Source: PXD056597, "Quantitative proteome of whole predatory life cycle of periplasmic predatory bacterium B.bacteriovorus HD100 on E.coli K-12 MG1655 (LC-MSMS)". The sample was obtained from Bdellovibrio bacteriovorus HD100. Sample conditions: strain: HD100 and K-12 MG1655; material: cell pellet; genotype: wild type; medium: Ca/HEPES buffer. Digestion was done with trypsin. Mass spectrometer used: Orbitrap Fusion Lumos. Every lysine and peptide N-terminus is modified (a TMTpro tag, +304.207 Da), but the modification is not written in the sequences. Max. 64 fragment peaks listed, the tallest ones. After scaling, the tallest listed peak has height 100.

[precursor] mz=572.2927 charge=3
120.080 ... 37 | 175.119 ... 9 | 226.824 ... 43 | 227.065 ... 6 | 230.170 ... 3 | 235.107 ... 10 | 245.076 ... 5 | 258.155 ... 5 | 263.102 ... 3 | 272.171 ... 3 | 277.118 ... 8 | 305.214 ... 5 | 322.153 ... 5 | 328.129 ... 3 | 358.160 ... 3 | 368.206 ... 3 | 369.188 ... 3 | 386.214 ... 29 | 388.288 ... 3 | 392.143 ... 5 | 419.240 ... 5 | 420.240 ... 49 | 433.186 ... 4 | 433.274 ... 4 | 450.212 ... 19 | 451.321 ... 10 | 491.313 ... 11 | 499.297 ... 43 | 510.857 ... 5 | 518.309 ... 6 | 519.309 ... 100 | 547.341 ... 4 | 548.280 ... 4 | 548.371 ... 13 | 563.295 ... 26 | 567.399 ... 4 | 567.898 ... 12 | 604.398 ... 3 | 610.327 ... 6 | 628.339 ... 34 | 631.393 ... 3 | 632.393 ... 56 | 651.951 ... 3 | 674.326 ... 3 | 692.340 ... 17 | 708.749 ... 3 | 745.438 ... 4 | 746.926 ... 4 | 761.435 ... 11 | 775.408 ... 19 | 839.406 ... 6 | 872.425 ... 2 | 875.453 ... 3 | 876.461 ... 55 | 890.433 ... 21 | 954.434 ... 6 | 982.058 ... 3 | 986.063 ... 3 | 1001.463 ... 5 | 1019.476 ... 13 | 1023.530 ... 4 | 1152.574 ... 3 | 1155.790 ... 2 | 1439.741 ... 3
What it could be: {"DVLEDFEIQM(ox)R": "firm"}
Molecular formula: C68[13C]7H120N16[15N]2O25S; Theoretical neutral mass: 1713.8568 Da; Intensity explained: 79%; Bond coverage: 10 of 10; Taxon: Bdellovibrio bacteriovorus; Neutral mass: 1713.856 Da; Order not shown by the fragments: none
Assignments:
120.080	immonium F
175.119	y1
227.065	int. ED-18
235.107	int. DF-28
245.076	int. ED
258.155	y2-64
263.102	int. DF
277.118	int. FE
305.214	whole tag
322.153	y2
358.160	int. LED
386.214	y3-64
392.143	int. EDF
420.240	b1
433.186	y3-17
450.212	y3
491.313	a2
499.297	y4-64
519.309	b2
563.295	y4
604.398	a3
628.339	y5-64
632.393	b3
674.326	y5-18
692.340	y5
761.435	b4
775.408	y6-64
839.406	y6
876.461	b5
890.433	y7-64
954.434	y7
1019.476	y8-64
1023.530	b6
1152.574	b7